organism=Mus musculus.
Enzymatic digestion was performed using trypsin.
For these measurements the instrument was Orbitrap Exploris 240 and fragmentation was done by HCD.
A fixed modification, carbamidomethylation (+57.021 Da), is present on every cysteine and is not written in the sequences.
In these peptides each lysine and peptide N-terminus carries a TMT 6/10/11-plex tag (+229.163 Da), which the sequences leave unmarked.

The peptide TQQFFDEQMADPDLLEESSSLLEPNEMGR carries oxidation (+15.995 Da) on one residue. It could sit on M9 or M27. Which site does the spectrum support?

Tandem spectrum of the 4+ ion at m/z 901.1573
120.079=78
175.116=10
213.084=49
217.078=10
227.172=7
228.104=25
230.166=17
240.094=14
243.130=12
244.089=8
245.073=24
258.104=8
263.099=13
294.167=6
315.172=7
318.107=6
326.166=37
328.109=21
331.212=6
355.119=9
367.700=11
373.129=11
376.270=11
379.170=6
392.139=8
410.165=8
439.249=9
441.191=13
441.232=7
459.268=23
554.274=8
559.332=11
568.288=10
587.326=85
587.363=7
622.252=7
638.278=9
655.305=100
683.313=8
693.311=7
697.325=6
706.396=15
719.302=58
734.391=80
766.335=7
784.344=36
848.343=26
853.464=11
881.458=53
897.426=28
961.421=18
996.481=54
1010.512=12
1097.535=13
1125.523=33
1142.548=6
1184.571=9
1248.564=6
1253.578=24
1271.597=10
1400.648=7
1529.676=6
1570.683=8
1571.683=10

The position is M27, as in TQQFFDEQMADPDLLEESSSLLEPNEM[Oxidation]GR. On the basis of y6 at 719.302, y7 at 848.343 and y8 at 961.421, the site that fits is M27, not M9.

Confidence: very high
Peak identities:
  655.305 y6-CH4SO
  587.326 b3
  734.391 b4
  120.079 imm(F)
  719.302 y6
  996.481 b6
  881.458 b5
  213.084 DP internal
  326.166 PDL internal
  784.344 y7-CH4SO
  1125.523 b7
  897.426 y8-CH4SO
  848.343 y7
  245.073 DE internal
  1253.578 b8
  459.268 b2
  328.109 DPD internal
  961.421 y8
  230.166 cleaved tag
  706.396 a4
  240.094 EQ-H2O internal
  1097.535 a7
  441.191 DPDL internal
  263.099 FD internal
  243.130 LE internal
  1010.512 y9-CH4SO
  559.332 a3
  373.129 DEQ internal
  853.464 a5
  568.288 PDLLE internal
  1571.683 b11 isotope
  175.116 y1
  217.078 ES internal
  1271.597 y12-CH4SO
  355.119 DEQ-H2O internal
  439.249 PDLL internal
  1184.571 y11-CH4SO
  244.089 NE internal
  392.139 FDE internal
  258.104 EQ internal
  1570.683 b11
  410.165 FFD internal
  315.172 y3-CH4SO
  622.252 y5
  227.172 LL internal
  1400.648 y13-CH4SO
  331.212 b1
  318.107 MAD internal
  379.170 y3
  1529.676 y14-CH4SO
  697.325 PDLLEE internal
  1248.564 y11